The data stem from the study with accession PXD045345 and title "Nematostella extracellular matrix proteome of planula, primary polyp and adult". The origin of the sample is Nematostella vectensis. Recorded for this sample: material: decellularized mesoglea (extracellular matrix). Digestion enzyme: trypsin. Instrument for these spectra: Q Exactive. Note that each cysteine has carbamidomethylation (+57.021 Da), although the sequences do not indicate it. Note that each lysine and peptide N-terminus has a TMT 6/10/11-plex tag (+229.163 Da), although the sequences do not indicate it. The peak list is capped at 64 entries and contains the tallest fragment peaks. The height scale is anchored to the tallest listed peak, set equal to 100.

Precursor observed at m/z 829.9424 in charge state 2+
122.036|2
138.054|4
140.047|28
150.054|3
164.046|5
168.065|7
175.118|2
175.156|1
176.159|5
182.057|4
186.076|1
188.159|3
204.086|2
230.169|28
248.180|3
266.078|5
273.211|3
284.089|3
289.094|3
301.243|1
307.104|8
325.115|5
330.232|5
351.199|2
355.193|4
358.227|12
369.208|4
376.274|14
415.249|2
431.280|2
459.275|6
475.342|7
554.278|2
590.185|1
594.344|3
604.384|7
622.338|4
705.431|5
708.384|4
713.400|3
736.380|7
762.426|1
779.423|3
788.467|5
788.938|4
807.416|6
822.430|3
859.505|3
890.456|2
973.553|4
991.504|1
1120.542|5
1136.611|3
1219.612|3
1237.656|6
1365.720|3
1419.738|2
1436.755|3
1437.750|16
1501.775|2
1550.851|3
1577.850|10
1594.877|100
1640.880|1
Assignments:
376.274,y1
475.342,y2
604.384,y3
705.431,y4
358.227,b1
459.275,b2
622.338,b3
736.380,b4
807.416,b5
788.467,y5-CH4SO
859.505,y6-CH4SO
973.553,y7-CH4SO
1136.611,y8-CH4SO
1237.656,y9-CH4SO
890.456,b6-CH4SO
991.504,b7-CH4SO
1120.542,b8-CH4SO
1219.612,b9-CH4SO
330.232,a1
431.280,a2
594.344,a3
708.384,a4
779.423,a5
230.169,whole tag
Proposed sequence: QTYNAM(ox)TEVK
Match confidence: 99%
PTMs: oxidation on M6
Formula: C66[13C]8H121N15[15N]2O23S
Calculated mass: 1657.8751 Da
Precursor mass error: -2.9 ppm
Backbone bonds with an ion: 9 of 9
Source protein: PH domain-containing protein (NEMVEDRAFT_v1g239456, A7RMV2)
Location: 279-288
Neutral mass: 1657.870 Da